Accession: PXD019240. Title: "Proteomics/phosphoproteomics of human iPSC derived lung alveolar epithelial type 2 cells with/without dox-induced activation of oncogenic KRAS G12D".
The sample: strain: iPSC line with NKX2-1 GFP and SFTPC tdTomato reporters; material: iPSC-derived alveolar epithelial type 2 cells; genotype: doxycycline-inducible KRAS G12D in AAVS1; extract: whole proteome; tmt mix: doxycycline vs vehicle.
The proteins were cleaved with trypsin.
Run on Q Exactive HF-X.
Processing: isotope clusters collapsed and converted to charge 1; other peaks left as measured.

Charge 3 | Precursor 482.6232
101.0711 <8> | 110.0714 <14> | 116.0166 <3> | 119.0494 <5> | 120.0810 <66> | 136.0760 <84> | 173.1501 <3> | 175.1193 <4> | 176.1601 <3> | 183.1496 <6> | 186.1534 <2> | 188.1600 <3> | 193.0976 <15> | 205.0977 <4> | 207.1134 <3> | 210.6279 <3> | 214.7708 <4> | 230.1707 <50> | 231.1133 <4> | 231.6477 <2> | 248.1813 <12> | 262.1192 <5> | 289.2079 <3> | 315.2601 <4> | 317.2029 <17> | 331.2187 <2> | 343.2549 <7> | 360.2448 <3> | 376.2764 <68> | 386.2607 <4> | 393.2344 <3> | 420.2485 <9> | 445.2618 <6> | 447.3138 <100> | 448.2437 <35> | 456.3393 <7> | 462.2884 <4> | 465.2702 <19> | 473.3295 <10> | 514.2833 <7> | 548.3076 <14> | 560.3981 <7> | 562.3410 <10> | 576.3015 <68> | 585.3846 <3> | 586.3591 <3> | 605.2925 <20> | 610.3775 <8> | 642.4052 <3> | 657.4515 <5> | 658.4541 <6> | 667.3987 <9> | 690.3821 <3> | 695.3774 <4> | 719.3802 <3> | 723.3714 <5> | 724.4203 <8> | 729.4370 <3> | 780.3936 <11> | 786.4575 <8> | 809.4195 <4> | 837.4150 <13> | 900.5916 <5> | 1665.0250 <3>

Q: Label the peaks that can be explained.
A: y1 +K(+229.16) (376.2764) | y2 +A (447.3138) | y3 +L (560.3981) | y4 +P (657.4515) | b1 +(+229.16)-T (331.2187) | b2 +N (445.2618) | b3 +C(+57.02) (605.2925) | tag ion (230.1707)

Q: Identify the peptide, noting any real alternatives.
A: (+229.16)-TNC(+57.02)LAPLAK(+229.16)
Estimated confidence: 0.99
Next best: none

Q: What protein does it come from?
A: Glyceraldehyde-3-phosphate dehydrogenase (GAPDH, P04406), residues 154 to 162; number of other genes with the same peptide: 1.

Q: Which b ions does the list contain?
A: b1, b2 and b3.

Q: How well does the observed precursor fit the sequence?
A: With a calculated m/z of 482.6232, the error comes to 0.0 ppm.